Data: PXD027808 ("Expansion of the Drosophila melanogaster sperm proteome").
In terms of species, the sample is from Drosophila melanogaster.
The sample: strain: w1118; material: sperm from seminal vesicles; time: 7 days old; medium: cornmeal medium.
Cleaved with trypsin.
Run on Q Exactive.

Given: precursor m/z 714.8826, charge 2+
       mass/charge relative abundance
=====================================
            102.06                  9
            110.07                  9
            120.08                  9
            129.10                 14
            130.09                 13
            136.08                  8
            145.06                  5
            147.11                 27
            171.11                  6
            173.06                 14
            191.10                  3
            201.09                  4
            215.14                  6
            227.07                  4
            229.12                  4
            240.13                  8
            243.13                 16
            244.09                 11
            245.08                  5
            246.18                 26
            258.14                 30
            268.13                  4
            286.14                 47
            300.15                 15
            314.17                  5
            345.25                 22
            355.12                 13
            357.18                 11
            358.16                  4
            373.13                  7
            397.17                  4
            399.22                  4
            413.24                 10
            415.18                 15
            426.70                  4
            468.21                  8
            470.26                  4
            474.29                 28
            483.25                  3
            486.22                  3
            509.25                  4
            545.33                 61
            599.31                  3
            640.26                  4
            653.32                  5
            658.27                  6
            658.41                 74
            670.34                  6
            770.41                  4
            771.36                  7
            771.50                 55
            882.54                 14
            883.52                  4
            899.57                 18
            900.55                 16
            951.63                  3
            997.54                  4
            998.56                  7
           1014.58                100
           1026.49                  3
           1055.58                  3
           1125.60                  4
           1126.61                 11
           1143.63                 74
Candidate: DGLEDQLLAEVVK
Assignment confidence: 0.99
Formula: C62H105N15O23; Error: -0.1 ppm; Matched intensity: 83%; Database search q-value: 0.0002; Observed mass: 1427.751 Da
Fragment assignments:
- Imm-E, 102.06
- y1-H2O+, 129.10
- y1-NH3+, 130.09
- a2+, 145.06
- y1+, 147.11
- int(GL), 171.11
- b2+, 173.06
- int(AE), 201.09
- int(LE-CO), 215.14
- int(ED-H2O), 227.07
- int(EV), 229.12
- int(LE), 243.13
- int(DQ), 244.09
- int(ED), 245.08
- y2+, 246.18
- a3+, 258.14
- b3-H2O+, 268.13
- b3+, 286.14
- int(GLE), 300.15
- int(LAE), 314.17
- y3+, 345.25
- int(EDQ-H2O), 355.12
- int(DQL), 357.18
- int(LED), 358.16
- int(EDQ), 373.13
- b4-H2O+, 397.17
- int(AEVV), 399.22
- int(LAEV), 413.24
- b4+, 415.18
- int(DQLL), 470.26
- y4+, 474.29
- int(LEDQ), 486.22
- y5+, 545.33
- b6-H2O+, 640.26
- b6+, 658.27
- y6+, 658.41
- y7+, 771.50
- y8-NH3+, 882.54
- y9+, 1014.58
- y10-H2O+, 1125.60
- y10+, 1143.63